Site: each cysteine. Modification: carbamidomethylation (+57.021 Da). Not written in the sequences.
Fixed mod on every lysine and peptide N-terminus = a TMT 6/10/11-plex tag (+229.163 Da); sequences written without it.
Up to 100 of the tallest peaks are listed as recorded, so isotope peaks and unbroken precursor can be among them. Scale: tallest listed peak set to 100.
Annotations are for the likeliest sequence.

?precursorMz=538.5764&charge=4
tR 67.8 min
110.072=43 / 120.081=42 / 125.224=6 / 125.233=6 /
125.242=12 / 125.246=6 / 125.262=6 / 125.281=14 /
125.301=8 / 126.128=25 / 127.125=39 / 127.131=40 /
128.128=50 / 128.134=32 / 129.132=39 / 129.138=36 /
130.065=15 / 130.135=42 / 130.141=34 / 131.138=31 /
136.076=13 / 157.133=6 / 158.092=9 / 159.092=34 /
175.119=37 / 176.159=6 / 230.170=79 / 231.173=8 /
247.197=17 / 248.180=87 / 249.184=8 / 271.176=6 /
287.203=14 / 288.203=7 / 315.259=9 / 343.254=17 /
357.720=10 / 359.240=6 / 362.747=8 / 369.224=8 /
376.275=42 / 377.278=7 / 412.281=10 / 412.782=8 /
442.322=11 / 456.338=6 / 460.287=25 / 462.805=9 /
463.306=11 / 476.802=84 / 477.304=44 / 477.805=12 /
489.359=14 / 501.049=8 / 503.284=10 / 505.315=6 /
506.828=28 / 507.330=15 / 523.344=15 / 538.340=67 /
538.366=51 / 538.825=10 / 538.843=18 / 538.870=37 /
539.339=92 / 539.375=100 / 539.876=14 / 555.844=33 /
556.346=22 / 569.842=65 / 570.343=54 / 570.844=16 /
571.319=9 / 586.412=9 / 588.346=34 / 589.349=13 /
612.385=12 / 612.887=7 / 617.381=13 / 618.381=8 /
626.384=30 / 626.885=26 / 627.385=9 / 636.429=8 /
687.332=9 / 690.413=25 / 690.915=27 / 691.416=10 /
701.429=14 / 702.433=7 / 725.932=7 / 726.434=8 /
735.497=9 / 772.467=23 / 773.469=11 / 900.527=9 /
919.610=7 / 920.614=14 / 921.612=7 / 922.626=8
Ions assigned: 175.12 (y(1) +R); 359.24 (y(3) +AL); 460.29 (y(4) +T); 588.35 (y(5) +Q); 701.43 (y(6) +L); 772.47 (y(7) +A); 900.53 (y(8) +Q); 362.75 (b(2)^2+ +HK); 412.28 (b(3)^2+ +V); 476.80 (b(4)^2+ +E); 569.84 (b(5)^2+ +W); 626.38 (b(6)^2+ +I); 690.41 (b(7)^2+ +Q); 725.93 (b(8)^2+ +A); 158.09 (y(1)-NH3); 271.18 (y(2)-NH3); 571.32 (y(5)-NH3); 617.38 (b(6)-H2O^2+); 110.07 (H immonium); 159.09 (W immonium); 230.17 (cleaved tag); 126.13 (reporter); 127.13 (reporter); 127.13 (reporter); 128.13 (reporter); 128.13 (reporter); 129.13 (reporter); 129.14 (reporter); 130.14 (reporter); 130.14 (reporter); 131.14 (reporter); 231.17 (cleaved tag isotope); 412.78 (b(3)^2+ isotope); 477.30 (b(4)^2+ isotope); 477.81 (b(4)^2+ 2nd isotope); 570.34 (b(5)^2+ isotope); 570.84 (b(5)^2+ 2nd isotope); 589.35 (y(5) isotope); 626.89 (b(6)^2+ isotope); 627.39 (b(6)^2+ 2nd isotope); 690.92 (b(7)^2+ isotope); 691.42 (b(7)^2+ 2nd isotope); 702.43 (y(6) isotope); 726.43 (b(8)^2+ isotope); 773.47 (y(7) isotope)
Match: HKVEWIQALQTALR, 0.99
PTMs: only the fixed ones
Theoretical neutral mass: 2150.2730 Da
Precursor error: +1.6 ppm
Protein's organism: Gadus morhua
Neutral mass: 2150.276 Da
Order not shown by the fragments: H1-K2, A12-L13

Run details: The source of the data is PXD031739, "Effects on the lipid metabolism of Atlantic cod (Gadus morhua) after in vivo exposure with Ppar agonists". The biological material was derived from Gadus morhua. Sample conditions: material: liver. Digestion: trypsin. Acquisition: HCD on Q Exactive.